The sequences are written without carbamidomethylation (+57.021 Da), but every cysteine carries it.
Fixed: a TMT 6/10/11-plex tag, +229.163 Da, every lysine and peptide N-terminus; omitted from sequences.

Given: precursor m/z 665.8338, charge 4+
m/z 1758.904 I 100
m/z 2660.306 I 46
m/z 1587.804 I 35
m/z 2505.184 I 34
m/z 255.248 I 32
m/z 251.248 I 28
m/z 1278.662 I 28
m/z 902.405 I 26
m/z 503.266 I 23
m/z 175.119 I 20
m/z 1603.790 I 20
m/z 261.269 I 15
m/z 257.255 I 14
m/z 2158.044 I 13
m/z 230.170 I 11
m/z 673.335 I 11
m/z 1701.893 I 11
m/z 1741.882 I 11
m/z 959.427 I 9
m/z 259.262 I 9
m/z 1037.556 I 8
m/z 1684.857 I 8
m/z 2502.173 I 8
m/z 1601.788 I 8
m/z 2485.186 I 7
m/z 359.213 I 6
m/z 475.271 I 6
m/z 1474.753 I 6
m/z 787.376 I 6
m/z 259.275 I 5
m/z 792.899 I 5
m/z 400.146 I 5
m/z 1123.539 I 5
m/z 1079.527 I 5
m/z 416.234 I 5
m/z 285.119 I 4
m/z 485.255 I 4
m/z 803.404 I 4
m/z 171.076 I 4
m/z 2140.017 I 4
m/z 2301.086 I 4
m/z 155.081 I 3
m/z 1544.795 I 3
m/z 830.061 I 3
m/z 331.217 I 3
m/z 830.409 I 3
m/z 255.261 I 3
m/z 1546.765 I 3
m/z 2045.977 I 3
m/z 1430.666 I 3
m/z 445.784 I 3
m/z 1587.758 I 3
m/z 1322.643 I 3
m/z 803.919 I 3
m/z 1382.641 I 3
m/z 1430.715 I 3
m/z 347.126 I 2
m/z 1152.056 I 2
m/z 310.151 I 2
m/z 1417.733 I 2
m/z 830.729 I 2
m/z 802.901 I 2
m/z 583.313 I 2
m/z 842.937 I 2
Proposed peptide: EGSP[Oxidation]GNDGP[Oxidation]P[Oxidation]GRP[Oxidation]GAP[Oxidation]GFKGDR
Estimated confidence: about even
Neutral mass: 2659.306 Da
Identified fragments:
y1 +R: 175.119
y14: 1701.893
y15 +G: 1758.904
y19: 2158.044
y19^2: 1079.527
b1 +E: 359.213
b2 +G: 416.234
b3 +S: 503.266
b5 +P[Oxidation]G: 673.335
b6 +N: 787.376
b7 +D: 902.405
b8 +G: 959.427
y14-NH3: 1684.857
y14-NH3^2: 842.937
y15-NH3: 1741.882
y19-H2O: 2140.017
b3-H2O: 485.255
a1: 331.217
a3: 475.271
precursor: 2660.306
int. P[Oxidation]G: 171.076
int. P[Oxidation]GN: 285.119
int. P[Oxidation]GND: 400.146
whole tag: 230.170

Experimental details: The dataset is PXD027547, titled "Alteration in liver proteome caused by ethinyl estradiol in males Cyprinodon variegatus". The specimen is from Cyprinodon variegatus. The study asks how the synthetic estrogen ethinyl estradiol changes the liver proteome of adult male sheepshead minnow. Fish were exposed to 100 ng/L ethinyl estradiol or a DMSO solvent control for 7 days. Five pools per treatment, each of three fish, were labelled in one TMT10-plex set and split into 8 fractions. Experimental condition: run type: fraction series; material: liver; sex: male; TMT mix: 5 ethinyl estradiol 100 ng/L pools and 5 solvent control (DMSO) pools; time: 7 days exposure. Proteolysis: trypsin. Instrument = LTQ Orbitrap Elite.